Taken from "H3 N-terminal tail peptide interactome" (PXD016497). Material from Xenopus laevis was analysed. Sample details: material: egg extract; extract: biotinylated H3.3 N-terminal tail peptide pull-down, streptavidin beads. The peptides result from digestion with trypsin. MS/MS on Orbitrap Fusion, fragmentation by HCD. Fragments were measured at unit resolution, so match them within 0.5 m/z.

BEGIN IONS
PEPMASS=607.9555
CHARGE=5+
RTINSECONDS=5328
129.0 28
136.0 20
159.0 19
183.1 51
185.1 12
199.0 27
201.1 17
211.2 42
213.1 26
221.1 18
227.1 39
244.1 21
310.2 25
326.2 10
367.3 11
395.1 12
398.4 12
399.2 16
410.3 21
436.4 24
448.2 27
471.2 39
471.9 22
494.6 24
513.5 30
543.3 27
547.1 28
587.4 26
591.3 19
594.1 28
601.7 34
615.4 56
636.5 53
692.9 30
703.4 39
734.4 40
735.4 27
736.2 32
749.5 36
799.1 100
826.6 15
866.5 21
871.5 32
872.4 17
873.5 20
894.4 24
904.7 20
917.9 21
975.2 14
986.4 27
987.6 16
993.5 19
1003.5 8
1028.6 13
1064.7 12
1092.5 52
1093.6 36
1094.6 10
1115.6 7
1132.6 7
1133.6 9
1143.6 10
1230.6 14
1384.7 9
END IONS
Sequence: PELAVERVVVHPLVLLSVVDHFNRIGK [0.99]
PTMs: none | Theoretical neutral mass: 3034.7444 Da | Intensity explained: 50% | From protein: 26S proteasome non-ATPase regulatory subunit 7 (psmd7.S, A0A1L8GER1) | Position in protein: 2-28 | Species: Xenopus laevis | Precursor neutral mass: 3034.741 Da | Stretches of unproven order: P1-E2, L3-R7, P12-L13, S17-V18, N23-K27
Identified fragments: y1-H2O at 129.0 | a2 at 199.0 | b2 at 227.1 | b7++ at 398.4 | y7++ at 436.4 | y9++ at 543.3 | b10++ at 547.1 | y5 at 587.4 | b11++ at 615.4 | y11++ at 636.5 | y12++ at 692.9 | y6 at 734.4 | y13++ at 749.5 | y14++ at 799.1 | b15++ at 826.6 | a8 at 866.5 | y7 at 871.5 | y7 isotope at 872.4 | b8 at 894.4 | y8 at 986.4 | y8 isotope at 987.6 | b9 at 993.5 | a10 at 1064.7 | b10 at 1092.5 | b10 isotope at 1093.6 | y12 at 1384.7